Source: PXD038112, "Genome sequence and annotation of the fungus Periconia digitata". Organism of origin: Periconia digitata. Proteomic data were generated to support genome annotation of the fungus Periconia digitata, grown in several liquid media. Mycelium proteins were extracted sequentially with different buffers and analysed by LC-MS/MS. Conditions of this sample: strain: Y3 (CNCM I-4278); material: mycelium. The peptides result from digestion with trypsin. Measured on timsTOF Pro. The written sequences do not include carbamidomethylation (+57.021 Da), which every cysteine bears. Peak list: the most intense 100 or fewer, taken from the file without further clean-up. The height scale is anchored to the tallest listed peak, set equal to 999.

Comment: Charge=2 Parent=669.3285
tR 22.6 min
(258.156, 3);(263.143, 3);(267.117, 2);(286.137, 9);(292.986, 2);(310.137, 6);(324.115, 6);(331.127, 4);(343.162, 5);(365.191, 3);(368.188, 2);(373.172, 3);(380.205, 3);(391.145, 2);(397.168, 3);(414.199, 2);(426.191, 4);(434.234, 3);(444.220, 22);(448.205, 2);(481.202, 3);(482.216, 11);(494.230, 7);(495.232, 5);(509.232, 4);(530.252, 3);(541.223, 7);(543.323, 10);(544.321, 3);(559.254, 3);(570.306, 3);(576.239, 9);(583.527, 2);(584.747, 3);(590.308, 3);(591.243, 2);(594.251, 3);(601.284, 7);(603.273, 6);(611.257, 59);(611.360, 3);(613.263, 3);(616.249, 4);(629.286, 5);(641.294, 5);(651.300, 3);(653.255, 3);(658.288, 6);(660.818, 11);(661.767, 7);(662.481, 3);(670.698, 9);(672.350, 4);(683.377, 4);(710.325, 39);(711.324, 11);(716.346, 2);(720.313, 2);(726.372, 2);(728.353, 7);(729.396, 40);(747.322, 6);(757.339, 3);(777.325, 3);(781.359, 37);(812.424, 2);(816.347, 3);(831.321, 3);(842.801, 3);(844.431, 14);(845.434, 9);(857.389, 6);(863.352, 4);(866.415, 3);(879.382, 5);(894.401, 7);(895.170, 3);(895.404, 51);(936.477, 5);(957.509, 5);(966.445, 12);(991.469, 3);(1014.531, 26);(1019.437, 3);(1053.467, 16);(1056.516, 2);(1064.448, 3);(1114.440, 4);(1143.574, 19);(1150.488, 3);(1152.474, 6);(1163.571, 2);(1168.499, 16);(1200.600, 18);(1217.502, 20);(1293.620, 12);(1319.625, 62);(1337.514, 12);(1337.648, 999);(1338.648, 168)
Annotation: 543.32 = y5; 729.40 = y6; 844.43 = y7; 957.51 = y8; 1014.53 = y9; 1143.57 = y10; 1200.60 = y11; 494.23 = b5; 894.40 = b8; 991.47 = b9; 414.20 = y7-NH3++; 591.24 = b6-H2O; 777.33 = b7-H2O; 866.42 = a8; 660.82 = parent-NH3++; 1337.65 = parent; 845.43 = y7 isotope; 1338.65 = parent isotope
Sequences that fit:
- HGEGIDWVPTAR - strong, 90%
Modified residues: none
Elemental formula: C59H88N18O18
Precursor error: -7.4 ppm
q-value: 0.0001
From protein: DJ-1/PfpI domain-containing protein (PDIGIT_LOCUS10008, A0A9W4ULL3)
Residues: 230-241
Residues whose order the peaks leave open: T10-R12